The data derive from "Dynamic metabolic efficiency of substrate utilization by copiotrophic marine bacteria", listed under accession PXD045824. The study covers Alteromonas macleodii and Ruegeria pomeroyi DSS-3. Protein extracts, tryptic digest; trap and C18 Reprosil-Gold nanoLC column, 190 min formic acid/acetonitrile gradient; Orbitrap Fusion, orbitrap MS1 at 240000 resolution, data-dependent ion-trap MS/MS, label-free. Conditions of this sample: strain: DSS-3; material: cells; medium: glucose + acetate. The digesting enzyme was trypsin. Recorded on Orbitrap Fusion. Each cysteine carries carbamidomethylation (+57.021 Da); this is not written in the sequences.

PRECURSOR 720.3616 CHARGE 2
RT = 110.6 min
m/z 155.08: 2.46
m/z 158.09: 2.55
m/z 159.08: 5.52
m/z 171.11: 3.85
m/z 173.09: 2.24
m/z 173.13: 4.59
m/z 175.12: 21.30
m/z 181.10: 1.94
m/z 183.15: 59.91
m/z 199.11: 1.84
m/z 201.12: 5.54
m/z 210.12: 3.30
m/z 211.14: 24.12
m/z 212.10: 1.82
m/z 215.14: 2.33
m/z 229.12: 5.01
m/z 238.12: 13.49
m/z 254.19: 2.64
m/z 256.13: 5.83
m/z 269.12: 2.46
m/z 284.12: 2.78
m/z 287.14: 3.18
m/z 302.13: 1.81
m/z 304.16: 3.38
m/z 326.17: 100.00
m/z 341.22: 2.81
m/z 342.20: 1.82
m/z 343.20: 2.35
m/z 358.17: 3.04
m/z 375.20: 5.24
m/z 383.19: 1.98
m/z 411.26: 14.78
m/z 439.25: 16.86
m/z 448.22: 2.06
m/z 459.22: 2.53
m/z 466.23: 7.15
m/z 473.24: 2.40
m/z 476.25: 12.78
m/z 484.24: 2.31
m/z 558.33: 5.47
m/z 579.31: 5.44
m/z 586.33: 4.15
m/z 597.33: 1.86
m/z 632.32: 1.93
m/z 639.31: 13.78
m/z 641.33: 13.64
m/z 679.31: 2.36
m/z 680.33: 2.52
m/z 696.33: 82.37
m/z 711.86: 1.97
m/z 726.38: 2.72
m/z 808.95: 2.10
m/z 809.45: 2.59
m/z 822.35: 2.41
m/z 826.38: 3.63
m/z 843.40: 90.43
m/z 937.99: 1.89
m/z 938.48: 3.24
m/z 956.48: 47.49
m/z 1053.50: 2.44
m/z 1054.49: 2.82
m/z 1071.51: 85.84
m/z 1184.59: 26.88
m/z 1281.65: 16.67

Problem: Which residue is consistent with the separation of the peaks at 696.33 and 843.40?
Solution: Subtraction gives 147.07, which matches the residue mass of phenylalanine (F) (147.07).

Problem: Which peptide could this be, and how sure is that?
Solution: GTPLDLFGYTAER (prob. 99%)

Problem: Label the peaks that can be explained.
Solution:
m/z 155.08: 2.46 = internal TA-18
m/z 158.09: 2.55 = y1-17
m/z 159.08: 5.52 = b2
m/z 171.11: 3.85 = internal TP-28
m/z 173.09: 2.24 = internal TA
m/z 173.13: 4.59 = unassigned
m/z 175.12: 21.30 = y1
m/z 181.10: 1.94 = internal TP-18
m/z 183.15: 59.91 = internal PL-28
m/z 199.11: 1.84 = internal TP
m/z 201.12: 5.54 = internal LD-28
m/z 210.12: 3.30 = unassigned
m/z 211.14: 24.12 = internal PL
m/z 212.10: 1.82 = unassigned
m/z 215.14: 2.33 = unassigned
m/z 229.12: 5.01 = internal LD
m/z 238.12: 13.49 = b3-18
m/z 254.19: 2.64 = unassigned
m/z 256.13: 5.83 = b3
m/z 269.12: 2.46 = unassigned
m/z 284.12: 2.78 = internal TAE-18
m/z 287.14: 3.18 = y2-17
m/z 302.13: 1.81 = internal TAE
m/z 304.16: 3.38 = y2
m/z 326.17: 100.00 = internal PLD
m/z 341.22: 2.81 = unassigned
m/z 342.20: 1.82 = internal LDL
m/z 343.20: 2.35 = unassigned
m/z 358.17: 3.04 = y3-17
m/z 375.20: 5.24 = y3
m/z 383.19: 1.98 = unassigned
m/z 411.26: 14.78 = unassigned
m/z 439.25: 16.86 = internal PLDL
m/z 448.22: 2.06 = unassigned
m/z 459.22: 2.53 = y4-17
m/z 466.23: 7.15 = b5-18
m/z 473.24: 2.40 = unassigned
m/z 476.25: 12.78 = y4
m/z 484.24: 2.31 = b5
m/z 558.33: 5.47 = unassigned
m/z 579.31: 5.44 = b6-18
m/z 586.33: 4.15 = internal PLDLF
m/z 597.33: 1.86 = unassigned
m/z 632.32: 1.93 = y11-18^2+
m/z 639.31: 13.78 = y5
m/z 641.33: 13.64 = y11^2+
m/z 679.31: 2.36 = y6-17
m/z 680.33: 2.52 = unassigned
m/z 696.33: 82.37 = y6
m/z 711.86: 1.97 = unassigned
m/z 726.38: 2.72 = b7-18
m/z 808.95: 2.10 = unassigned
m/z 809.45: 2.59 = unassigned
m/z 822.35: 2.41 = unassigned
m/z 826.38: 3.63 = y7-17
m/z 843.40: 90.43 = y7
m/z 937.99: 1.89 = unassigned
m/z 938.48: 3.24 = unassigned
m/z 956.48: 47.49 = y8
m/z 1053.50: 2.44 = y9-18
m/z 1054.49: 2.82 = y9-17
m/z 1071.51: 85.84 = y9
m/z 1184.59: 26.88 = y10
m/z 1281.65: 16.67 = y11

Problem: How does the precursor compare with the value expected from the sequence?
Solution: Compared with the calculated m/z (720.3619), the error amounts to -0.4 ppm.

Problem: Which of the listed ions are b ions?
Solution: b2, b3 and b5.

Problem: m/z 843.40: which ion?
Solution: m/z 843.40 = y7; the last 7 residues (FGYTAER), charge 1+.

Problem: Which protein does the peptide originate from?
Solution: Pyruvate ferredoxin/flavodoxin oxidoreductase family protein (SPO1873, Q5LS95, Ruegeria pomeroyi), residues 1051 to 1063.